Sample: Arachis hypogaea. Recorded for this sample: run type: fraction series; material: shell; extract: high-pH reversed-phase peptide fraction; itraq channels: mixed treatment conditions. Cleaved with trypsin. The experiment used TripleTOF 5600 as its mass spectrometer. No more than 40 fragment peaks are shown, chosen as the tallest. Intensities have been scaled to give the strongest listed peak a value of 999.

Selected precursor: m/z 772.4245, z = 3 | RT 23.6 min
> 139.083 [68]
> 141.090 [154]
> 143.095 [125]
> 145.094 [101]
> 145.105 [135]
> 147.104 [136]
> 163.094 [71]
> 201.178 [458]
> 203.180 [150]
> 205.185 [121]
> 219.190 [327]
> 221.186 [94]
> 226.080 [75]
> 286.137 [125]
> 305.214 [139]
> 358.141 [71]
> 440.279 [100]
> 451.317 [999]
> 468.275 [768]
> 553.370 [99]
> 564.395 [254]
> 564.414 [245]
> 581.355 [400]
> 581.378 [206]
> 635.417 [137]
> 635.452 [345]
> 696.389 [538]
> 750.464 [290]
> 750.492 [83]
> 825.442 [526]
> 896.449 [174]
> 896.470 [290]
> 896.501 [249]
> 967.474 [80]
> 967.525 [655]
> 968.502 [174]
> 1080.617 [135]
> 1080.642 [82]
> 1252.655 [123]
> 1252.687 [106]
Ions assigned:
451.32 y1
468.28 b1
696.39 b3
825.44 b4
581.36 b2
896.47 b5
750.46 y4
564.40 y2
305.21 intact tag
286.14 int. LGD
1252.66 b9
440.28 a1
553.37 a2
Best candidate: (+304.21)-YLN(+0.98)EAALGDANQDAIK(+304.21)
Estimated probability: 99%
Formula: C87[13C]14H163N25[15N]2O34
Theoretical neutral mass: 2314.2266 Da
Mass error: +10.8 ppm
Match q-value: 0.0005
Protein match: Ribulose bisphosphate carboxylase/oxygenase activase, chloroplastic (Ahy_B07g087748, A0A444YCV9)
Residues: 457-472
Taxon: Arachis hypogaea
Precursor neutral mass: 2314.252 Da